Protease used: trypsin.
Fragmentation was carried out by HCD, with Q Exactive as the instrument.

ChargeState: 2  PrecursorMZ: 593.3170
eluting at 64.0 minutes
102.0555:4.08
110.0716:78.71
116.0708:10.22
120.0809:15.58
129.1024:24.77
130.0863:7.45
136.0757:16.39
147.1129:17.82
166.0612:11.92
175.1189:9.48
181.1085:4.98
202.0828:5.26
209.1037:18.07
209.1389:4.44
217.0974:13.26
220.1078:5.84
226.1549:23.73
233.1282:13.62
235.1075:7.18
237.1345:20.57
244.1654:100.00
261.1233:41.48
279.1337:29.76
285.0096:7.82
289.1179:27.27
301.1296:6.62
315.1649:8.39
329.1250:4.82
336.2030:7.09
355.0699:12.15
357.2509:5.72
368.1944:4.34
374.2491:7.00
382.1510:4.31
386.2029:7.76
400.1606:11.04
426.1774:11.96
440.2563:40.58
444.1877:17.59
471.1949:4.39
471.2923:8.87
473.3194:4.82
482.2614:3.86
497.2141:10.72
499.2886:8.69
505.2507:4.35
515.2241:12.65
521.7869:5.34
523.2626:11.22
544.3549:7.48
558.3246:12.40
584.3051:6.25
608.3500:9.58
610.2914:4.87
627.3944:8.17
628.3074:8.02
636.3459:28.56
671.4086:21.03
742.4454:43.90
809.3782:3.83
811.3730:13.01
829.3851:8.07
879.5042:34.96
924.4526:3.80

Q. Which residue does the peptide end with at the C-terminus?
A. Lysine, symbol K.

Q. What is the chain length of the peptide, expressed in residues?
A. 10 residues.

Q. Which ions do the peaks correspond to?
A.
- imm(H), 110.07
- a1, 116.07
- y1-H2O, 129.10
- y1-NH3, 130.09
- imm(Y), 136.08
- y1, 147.11
- int. HA-CO, 181.11
- int. SN, 202.08
- int. HA, 209.10
- y2-H2O, 226.15
- y2, 244.17
- a2, 279.13
- b2-H2O, 289.12
- int. YH, 301.13
- int. LSN, 315.16
- y3, 357.25
- int. ALSN, 386.20
- b3-H2O, 426.18
- y8²⁺, 440.26
- b3, 444.19
- y4, 471.29
- b4-H2O, 497.21
- b4, 515.22
- y9²⁺, 521.79
- y5, 558.32
- precursor-H2O²⁺, 584.31
- b5, 628.31
- y6, 671.41
- y7, 742.45
- b7-H2O, 811.37
- b7, 829.39
- y8, 879.50
- b8-H2O, 924.45

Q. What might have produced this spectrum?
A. [Acetyl]-TYHALSNLPK
Certainty: 0.90

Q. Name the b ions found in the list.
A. b3, b4, b5 and b7.

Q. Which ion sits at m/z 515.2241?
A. You are looking at b4 at m/z 515.2241, which corresponds to the first 4 residues (TYHA), charge 1+.

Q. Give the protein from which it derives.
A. 26S proteasome non-ATPase regulatory subunit 11 (PSMD11, O00231), residues 176 to 185.